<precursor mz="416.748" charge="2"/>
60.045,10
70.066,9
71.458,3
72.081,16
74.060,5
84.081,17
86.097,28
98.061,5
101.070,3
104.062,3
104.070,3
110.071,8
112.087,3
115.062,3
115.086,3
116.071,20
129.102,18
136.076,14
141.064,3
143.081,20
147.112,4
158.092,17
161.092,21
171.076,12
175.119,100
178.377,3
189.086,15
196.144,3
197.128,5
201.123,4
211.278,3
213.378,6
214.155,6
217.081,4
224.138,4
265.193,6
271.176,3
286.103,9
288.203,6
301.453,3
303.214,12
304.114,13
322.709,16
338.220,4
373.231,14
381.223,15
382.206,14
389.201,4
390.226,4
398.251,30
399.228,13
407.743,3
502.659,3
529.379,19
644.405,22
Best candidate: STDLIKR
Confidence in the match: fairly high, 95%
Modifications: none
Formula: C35H65N11O12
Matched intensity: 57%
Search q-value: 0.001
Protein match: Ribonuclease R (rnr, A0A223V518)
Protein positions: 712-718
Measured neutral mass: 831.481 Da
Fragment assignments:
175.119  y1
303.214  y2
529.379  y4
265.193  y4++
644.405  y5
322.709  y5++
373.231  y6++
189.086  b2
304.114  b3
158.092  y1-NH3
171.076  b2-H2O
286.103  b3-H2O
60.045  a1
161.092  a2
407.743  p-H2O++
217.081  internal TD
74.060  imm T
84.081  imm K-NH3
86.097  imm L/I
112.087  imm R-NH3

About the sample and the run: Sample source (organism): Maribacter sp. MAR_2009_72. Experimental condition: strain: MAR_2009_72 (DSM 29384); material: cells; medium: HaHa_100V with 0.3 g/L casamino acids; treatment: galactose; dose: 2 g/L; time: harvest at OD600 0.25. Proteins were digested with trypsin. Fragment spectra were generated by HCD and measured on Q Exactive HF.